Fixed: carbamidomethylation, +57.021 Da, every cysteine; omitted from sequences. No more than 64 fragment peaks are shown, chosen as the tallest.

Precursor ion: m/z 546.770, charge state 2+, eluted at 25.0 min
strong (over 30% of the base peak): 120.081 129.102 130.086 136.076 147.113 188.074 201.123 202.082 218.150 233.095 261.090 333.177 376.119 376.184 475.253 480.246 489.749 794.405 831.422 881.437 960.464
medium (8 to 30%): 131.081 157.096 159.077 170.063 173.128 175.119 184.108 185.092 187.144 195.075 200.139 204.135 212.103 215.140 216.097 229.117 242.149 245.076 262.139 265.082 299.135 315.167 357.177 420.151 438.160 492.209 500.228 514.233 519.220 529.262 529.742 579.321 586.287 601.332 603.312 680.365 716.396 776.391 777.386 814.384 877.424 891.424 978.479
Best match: NPSNTVFDAK, probability 99%
Share of listed intensity explained: 49%
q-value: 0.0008
Order not shown by the fragments: T5-V6
Annotation:
120.081: F immonium
129.102: y1-H2O
130.086: y1-NH3
147.113: y1
157.096: int. PS-CO
184.108: a2
185.092: int. PS
195.075: b2-NH3
200.139: y2-H2O
201.123: y2-NH3
202.082: int. SN
212.103: b2
216.097: int. NT
218.150: y2
299.135: b3
315.167: y3-H2O
333.177: y3
480.246: y4
489.749: y9++
680.365: y6
776.391: y7-H2O
794.405: y7
881.437: y8

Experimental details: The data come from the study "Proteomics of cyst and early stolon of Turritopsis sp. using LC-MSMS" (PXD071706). Sample details: organism: Turritopsis sp; material: cyst; treatment: mechanical injury. Protein cleavage by trypsin. The measurements used LTQ Orbitrap as the mass spectrometer and HCD for fragmentation.